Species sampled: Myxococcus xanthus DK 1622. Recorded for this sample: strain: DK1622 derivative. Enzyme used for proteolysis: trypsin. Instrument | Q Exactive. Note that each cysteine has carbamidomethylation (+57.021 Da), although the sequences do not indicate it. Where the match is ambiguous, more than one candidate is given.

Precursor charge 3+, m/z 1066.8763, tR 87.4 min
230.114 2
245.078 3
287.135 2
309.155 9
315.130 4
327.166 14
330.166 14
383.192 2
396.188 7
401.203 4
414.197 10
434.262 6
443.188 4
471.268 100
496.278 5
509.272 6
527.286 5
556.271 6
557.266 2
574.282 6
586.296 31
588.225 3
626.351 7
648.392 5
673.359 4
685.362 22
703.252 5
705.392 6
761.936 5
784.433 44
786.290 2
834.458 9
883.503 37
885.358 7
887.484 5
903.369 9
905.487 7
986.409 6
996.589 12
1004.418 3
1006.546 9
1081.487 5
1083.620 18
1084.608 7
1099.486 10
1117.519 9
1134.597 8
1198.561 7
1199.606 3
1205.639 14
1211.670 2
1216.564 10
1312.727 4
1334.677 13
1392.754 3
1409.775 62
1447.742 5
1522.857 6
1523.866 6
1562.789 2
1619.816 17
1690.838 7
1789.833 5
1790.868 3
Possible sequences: {"DEGTGQDTVTLVSSGTQLPTQSLVVVDPQAR": "very strong"}
Precursor mass error: +0.6 ppm | Share of listed intensity explained: 72% | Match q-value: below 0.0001 | Taxon: Myxococcus xanthus | Order not fixed by the main ion series: D1-E2, G3-Q6, T8-V9, S13-Q17, P28-R31
Fragment assignments: y4+ at 471.268, y13+ at 1409.775, y7+ at 784.433, y8+ at 883.503, y5+ at 586.296, y6+ at 685.362, y10+ at 1083.620, internal PTQ at 327.166, y9+ at 996.589, b11-H2O+ at 1099.486, b12+ at 1216.564, internal PTQS at 414.197, b11+ at 1117.519, b9+ at 903.369, internal PTQ-H2O at 309.155, b9-H2O+ at 885.358, internal PTQSLV at 626.351, b12-H2O+ at 1198.561, y14+ M+1 at 1523.866, y14+ at 1522.857, y13++ at 705.392, b10-H2O+ at 986.409, internal PTQSL at 527.286, y14++ at 761.936, b7+ at 703.252, b18+ at 1789.833, y12+ at 1312.727, y13-NH3+ at 1392.754, b2+ at 245.078, b10+ at 1004.418, b6+ at 588.225, internal TQ at 230.114, y11+ at 1211.670, b8-H2O+ at 786.290, internal TGQ at 287.135
Likely interfering peptide: TIDLAGDLEAQTAGETLSSLK (2+, m/z 1067.05): b3+ at 330.166, y4+ at 434.262, y6+ at 648.392, y8+ at 834.458, y10+ at 1006.546, y11+ at 1134.597, y12+ at 1205.639, y13+ at 1334.677, y15+ at 1562.789, y16+ at 1619.816